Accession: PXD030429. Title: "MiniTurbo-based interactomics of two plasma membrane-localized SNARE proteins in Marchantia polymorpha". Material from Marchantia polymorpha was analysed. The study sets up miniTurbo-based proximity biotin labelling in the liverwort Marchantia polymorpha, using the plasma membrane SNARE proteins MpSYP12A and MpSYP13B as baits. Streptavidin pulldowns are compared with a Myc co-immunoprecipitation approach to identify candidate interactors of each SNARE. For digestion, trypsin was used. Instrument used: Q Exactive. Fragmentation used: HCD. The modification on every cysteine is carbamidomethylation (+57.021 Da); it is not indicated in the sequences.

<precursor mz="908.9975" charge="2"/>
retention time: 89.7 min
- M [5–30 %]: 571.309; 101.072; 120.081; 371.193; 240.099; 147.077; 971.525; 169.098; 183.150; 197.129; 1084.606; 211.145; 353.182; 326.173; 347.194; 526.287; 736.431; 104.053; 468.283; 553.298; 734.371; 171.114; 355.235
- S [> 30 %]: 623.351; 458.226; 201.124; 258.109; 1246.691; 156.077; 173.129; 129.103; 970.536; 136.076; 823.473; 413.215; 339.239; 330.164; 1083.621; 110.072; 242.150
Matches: {"SLEQIYLFSLPIKEH": "high"}
Elemental formula: C86H133N19O24; Theoretical neutral mass: 1815.9771 Da; Precursor mass error: +1.8 ppm; Explained intensity: 81%; Order not fixed by the main ion series: S1-L2, P11-I12, K13-E14
Ions assigned: 101.07 -> immonium Q, 110.07 -> immonium H, 120.08 -> immonium F, 136.08 -> immonium Y, 156.08 -> y1, 173.13 -> a2, 183.15 -> internal-LP-CO, 201.12 -> b2, 211.15 -> internal-LP, 240.10 -> internal-EQ-H2O, 242.15 -> internal-QI, 258.11 -> internal-EQ, 330.16 -> b3, 339.24 -> internal-PIK, 353.18 -> internal-LEQ-H2O, 371.19 -> internal-LEQ, 413.22 -> y3, 458.23 -> b4, 468.28 -> internal-PIKE, 553.30 -> b5-H2O, 571.31 -> b5, 623.35 -> y5, 734.37 -> b6, 736.43 -> y6, 823.47 -> y7, 970.54 -> y8, 1083.62 -> y9, 1246.69 -> y10